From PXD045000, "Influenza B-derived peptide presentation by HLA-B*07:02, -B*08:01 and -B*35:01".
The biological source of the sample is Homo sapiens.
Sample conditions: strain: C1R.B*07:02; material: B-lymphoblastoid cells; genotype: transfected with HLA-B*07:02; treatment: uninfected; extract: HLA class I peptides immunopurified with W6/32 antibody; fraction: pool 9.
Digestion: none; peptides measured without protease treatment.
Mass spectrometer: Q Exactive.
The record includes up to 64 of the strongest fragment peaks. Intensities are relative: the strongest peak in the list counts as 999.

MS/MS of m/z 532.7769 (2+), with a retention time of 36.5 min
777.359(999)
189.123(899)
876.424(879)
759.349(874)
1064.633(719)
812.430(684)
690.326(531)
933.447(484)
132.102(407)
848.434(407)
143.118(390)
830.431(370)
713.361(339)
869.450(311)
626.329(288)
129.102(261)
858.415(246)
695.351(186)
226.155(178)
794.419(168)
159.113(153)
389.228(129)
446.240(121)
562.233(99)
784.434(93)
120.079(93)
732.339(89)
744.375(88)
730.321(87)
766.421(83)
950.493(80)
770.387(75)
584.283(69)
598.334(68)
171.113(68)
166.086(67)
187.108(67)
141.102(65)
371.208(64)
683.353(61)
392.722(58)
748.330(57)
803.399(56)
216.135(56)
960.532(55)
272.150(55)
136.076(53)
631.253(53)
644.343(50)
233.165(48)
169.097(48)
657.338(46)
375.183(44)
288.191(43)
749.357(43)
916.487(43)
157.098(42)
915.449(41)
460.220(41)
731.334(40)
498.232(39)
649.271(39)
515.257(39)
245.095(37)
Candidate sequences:
1) KPYGPM[+15.9949]SVGL (99%)
Mods: oxidation on M6 | Theoretical neutral mass: 1063.5372 Da | Share of listed intensity explained: 69% | Bonds covered: 7 of 9 | Precursor neutral mass: 1063.539 Da | Stretches of unproven order: K1-P2, Y3-G4
Peak annotations:
129.102 int. VG-28
132.102 y1
136.076 imm Y
157.098 int. VG
159.113 int. SV-28
169.097 int. SV-18
171.113 y2-18
187.108 int. SV
189.123 y2
226.155 b2
245.095 int. PM[+15.9949]
272.150 b5(2+)
288.191 y3
371.208 b3-18
446.240 b4
562.233 int. PYGPM[+15.9949]
626.329 b6-64
690.326 b6
713.361 b7-64
759.349 b7-18
777.359 b7
812.430 b8-64
848.434 a8
858.415 b8-18
869.450 b9-64
876.424 b8
933.447 b9